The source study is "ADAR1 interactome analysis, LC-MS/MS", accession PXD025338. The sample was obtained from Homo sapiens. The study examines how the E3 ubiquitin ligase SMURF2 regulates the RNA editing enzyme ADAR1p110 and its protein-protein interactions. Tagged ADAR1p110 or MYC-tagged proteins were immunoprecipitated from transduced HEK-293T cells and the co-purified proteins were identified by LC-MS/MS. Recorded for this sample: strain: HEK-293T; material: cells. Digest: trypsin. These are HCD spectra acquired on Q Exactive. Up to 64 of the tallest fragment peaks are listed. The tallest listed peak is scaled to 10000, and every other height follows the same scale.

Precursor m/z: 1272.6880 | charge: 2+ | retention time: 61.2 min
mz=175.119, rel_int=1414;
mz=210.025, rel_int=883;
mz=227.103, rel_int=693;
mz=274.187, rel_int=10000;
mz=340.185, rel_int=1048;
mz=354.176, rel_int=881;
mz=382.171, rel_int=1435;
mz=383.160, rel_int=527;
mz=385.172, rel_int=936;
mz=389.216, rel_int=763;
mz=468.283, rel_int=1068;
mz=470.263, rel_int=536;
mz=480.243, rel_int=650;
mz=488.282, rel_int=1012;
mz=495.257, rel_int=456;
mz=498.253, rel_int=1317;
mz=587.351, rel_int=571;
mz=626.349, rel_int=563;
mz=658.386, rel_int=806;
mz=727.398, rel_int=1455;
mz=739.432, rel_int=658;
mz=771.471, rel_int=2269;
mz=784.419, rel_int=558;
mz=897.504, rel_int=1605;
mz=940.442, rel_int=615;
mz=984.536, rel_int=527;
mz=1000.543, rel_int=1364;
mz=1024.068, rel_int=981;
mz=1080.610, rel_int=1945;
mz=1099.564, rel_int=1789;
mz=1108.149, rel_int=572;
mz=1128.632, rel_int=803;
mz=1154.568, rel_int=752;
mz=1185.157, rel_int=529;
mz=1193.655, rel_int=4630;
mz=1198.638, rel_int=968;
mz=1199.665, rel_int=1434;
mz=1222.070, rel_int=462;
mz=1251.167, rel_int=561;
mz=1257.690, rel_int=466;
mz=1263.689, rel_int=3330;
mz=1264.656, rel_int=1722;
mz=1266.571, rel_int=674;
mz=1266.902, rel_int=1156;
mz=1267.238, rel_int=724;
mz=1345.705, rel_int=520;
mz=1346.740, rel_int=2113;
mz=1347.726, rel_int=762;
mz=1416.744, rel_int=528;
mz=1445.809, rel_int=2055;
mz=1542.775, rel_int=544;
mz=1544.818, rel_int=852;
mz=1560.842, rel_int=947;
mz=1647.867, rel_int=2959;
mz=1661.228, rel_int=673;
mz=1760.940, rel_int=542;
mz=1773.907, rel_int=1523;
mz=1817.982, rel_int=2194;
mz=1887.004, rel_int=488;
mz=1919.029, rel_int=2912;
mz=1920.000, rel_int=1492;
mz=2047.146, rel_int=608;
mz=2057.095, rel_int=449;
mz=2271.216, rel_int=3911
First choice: SAPELKTGISDVFAKNDLAVVDVR
How sure: 0.99
Formula: C112H186N30O37; Backbone bonds with an ion: 20 of 23; Protein match: Nucleolin (NCL, P19338); Measured neutral mass: 2543.361 Da
Annotation: 175.12 [y1+], 227.10 [internal-PE], 274.19 [y2+], 340.19 [internal-PEL], 385.17 [b4+], 389.22 [y3+], 468.28 [internal-PELK], 470.26 [y4-H2O+], 480.24 [b5-H2O+], 488.28 [y4+], 498.25 [b5+], 587.35 [y5+], 626.35 [b6+], 658.39 [y6+], 727.40 [b7+], 771.47 [y7+], 784.42 [b8+], 897.50 [b9+], 984.54 [b10+], 1000.54 [y9+], 1024.07 [y19++], 1080.61 [y20++], 1099.56 [b11+], 1128.63 [y10+], 1185.16 [y22-NH3++], 1193.66 [y22++], 1198.64 [b12+], 1199.67 [y11+], 1263.69 [parent-H2O++], 1345.71 [b13+], 1346.74 [y12+], 1416.74 [b14+], 1445.81 [y13+], 1544.82 [b15+], 1560.84 [y14+], 1647.87 [y15+], 1760.94 [y16+], 1773.91 [b17+], 1817.98 [y17+], 1887.00 [b18+], 1919.03 [y18+], 2047.15 [y19+], 2057.10 [b20+], 2271.22 [b22+]